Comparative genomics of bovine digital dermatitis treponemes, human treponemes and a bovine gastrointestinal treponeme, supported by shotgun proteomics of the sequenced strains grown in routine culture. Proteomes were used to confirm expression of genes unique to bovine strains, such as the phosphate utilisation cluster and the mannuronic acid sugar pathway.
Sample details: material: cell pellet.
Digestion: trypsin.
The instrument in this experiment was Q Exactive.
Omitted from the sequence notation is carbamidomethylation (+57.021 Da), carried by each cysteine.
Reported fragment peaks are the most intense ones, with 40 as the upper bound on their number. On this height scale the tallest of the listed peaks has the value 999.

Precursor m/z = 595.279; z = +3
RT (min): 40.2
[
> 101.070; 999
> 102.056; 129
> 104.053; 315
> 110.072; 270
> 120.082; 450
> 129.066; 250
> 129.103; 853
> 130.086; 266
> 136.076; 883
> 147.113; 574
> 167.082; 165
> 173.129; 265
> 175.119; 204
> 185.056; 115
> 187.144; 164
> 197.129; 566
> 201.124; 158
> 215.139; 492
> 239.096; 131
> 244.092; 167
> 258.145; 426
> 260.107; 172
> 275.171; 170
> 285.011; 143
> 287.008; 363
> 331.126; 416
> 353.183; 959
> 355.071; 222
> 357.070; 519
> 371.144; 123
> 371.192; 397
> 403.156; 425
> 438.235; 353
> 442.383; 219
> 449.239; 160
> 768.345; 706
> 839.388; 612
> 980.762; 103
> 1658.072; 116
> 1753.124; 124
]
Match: EIQMQSDIASNEYQK (strong)
Modifications: none
Monoisotopic mass: 1782.8094 Da
Matched intensity: 63%
Bond coverage: 6 of 14
Protein match: S46 family peptidase (FUT82_12200, A0A0B7GRI3)
Residues: 47-61
Fragment annotation:
[
> 101.070; 999 (Imm-Q)
> 102.056; 129 (a1)
> 104.053; 315 (Imm-M)
> 110.072; 270 (unknown)
> 120.082; 450 (unknown)
> 129.066; 250 (unknown)
> 129.103; 853 (y1-H2O)
> 130.086; 266 (y1-NH3)
> 136.076; 883 (Imm-Y)
> 147.113; 574 (y1)
> 167.082; 165 (unknown)
> 173.129; 265 (unknown)
> 175.119; 204 (unknown)
> 185.056; 115 (unknown)
> 187.144; 164 (unknown)
> 197.129; 566 (unknown)
> 201.124; 158 (unknown)
> 215.139; 492 (a2)
> 239.096; 131 (unknown)
> 244.092; 167 (internal NE)
> 258.145; 426 (y2-NH3)
> 260.107; 172 (internal QM)
> 275.171; 170 (y2)
> 285.011; 143 (unknown)
> 287.008; 363 (unknown)
> 331.126; 416 (internal QSD)
> 353.183; 959 (b3-H2O)
> 355.071; 222 (unknown)
> 357.070; 519 (unknown)
> 371.144; 123 (unknown)
> 371.192; 397 (b3)
> 403.156; 425 (unknown)
> 438.235; 353 (y3)
> 442.383; 219 (unknown)
> 449.239; 160 (unknown)
> 768.345; 706 (y6)
> 839.388; 612 (y7)
> 980.762; 103 (unknown)
> 1658.072; 116 (unknown)
> 1753.124; 124 (unknown)
]